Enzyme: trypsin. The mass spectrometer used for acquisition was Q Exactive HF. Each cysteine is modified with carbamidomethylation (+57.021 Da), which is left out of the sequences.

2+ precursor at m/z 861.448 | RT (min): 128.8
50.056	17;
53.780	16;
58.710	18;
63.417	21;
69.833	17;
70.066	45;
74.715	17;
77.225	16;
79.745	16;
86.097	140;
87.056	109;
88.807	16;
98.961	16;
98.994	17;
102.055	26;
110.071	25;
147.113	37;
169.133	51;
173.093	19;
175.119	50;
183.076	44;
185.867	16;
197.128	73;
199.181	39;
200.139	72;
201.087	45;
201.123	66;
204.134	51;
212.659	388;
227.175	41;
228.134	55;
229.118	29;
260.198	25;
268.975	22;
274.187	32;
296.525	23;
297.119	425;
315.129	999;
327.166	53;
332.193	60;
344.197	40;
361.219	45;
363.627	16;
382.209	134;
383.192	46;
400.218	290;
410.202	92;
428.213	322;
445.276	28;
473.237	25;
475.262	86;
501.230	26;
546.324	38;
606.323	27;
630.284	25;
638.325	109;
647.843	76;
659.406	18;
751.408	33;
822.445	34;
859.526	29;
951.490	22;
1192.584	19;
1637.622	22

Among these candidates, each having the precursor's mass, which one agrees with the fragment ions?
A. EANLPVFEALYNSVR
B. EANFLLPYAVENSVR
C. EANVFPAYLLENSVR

A: EANLPVFEALYNSVR. Count of matched b and y ions: 12 for A, 6 for B and 6 for C.

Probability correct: 99%
Ion assignments:
mz,ion
175.119,y1
274.187,y2
361.219,y3
475.262,y4
638.325,y5
751.408,y6
822.445,y7
951.490,y8
647.843,y11++
201.087,b2
315.129,b3
428.213,b4
183.076,b2-H2O
297.119,b3-H2O
410.202,b4-H2O
606.323,b6-H2O
102.055,a1
173.093,a2
400.218,a4
169.133,int. PV-CO
197.128,int. PV
200.139,int. NL-CO
228.134,int. NL
344.197,int. PVF
473.237,int. PVFE
70.066,imm(P)
86.097,imm(L/I)
87.056,imm(N)